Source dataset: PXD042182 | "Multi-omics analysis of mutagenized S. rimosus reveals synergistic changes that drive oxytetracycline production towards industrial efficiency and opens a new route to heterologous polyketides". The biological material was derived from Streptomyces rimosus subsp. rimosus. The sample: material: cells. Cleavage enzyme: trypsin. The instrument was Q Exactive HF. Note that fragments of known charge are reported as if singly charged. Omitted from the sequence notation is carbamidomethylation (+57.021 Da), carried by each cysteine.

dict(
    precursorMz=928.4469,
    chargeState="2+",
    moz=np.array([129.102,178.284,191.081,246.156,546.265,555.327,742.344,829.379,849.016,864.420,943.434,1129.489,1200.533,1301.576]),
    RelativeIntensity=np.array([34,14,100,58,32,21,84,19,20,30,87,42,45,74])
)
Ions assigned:
* 246.156 = y2
* 546.265 = y5
* 555.327 = b7
* 829.379 = y8
* 943.434 = y10
* 1129.489 = y12
* 1200.533 = y13
* 1301.576 = y14
Putative peptide: KAAGGAVTAADGGPADQGDAR - 0.90
Modifications: none
Explained intensity: 57%
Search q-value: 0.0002
Source protein: GABA permease (gabP3, A0ABY3Z6Q8)
Position in protein: 473-493
Organism: Streptomyces rimosus
Observed mass: 1854.879 Da
Residues the ladder does not order: K1-V7, A10-D11, P14-D16, Q17-D19, A20-R21